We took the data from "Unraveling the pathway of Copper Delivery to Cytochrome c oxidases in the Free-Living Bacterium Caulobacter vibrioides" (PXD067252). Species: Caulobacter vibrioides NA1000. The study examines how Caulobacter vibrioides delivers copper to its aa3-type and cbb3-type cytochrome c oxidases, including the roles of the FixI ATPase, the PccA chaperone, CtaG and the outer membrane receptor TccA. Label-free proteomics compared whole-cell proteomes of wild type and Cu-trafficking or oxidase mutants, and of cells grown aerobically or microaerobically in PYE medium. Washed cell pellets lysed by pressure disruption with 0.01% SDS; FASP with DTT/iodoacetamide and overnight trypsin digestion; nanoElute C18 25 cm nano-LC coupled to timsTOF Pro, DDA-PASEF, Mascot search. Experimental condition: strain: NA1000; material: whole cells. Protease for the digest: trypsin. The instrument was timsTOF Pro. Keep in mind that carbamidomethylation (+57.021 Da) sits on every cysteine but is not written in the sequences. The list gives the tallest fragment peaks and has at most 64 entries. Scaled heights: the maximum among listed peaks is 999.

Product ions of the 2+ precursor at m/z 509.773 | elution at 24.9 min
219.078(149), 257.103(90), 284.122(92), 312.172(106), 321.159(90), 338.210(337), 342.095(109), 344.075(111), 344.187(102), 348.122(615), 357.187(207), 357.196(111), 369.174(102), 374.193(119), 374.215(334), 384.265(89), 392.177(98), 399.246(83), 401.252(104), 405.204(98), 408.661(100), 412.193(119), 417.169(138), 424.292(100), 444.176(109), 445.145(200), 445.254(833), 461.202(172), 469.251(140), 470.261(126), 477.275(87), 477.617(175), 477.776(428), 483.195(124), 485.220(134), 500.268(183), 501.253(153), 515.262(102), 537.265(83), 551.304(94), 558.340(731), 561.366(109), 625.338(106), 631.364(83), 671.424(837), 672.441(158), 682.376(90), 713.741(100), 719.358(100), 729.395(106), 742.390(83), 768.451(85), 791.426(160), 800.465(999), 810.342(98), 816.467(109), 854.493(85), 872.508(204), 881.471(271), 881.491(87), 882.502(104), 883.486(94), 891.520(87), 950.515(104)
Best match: M(+15.99)AELLAQAR - 99%
Mods: oxidation on M1; Elemental formula: C42H75N13O14S; Monoisotopic mass: 1017.5277 Da; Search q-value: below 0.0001; From protein: DUF1476 domain-containing protein (CCNA_02575, A0A0H3CAW0); Residues: 90-98; Taxon: Caulobacter vibrioides
Peaks accounted for:
374.215  y3
445.254  y4
558.340  y5
671.424  y6
800.465  y7
219.078  b2
348.122  b3
461.202  b4
357.187  y3-NH3
284.122  b3-CH4SO
477.776  precursor-CH4SO^2+
501.253  precursor-NH3^2+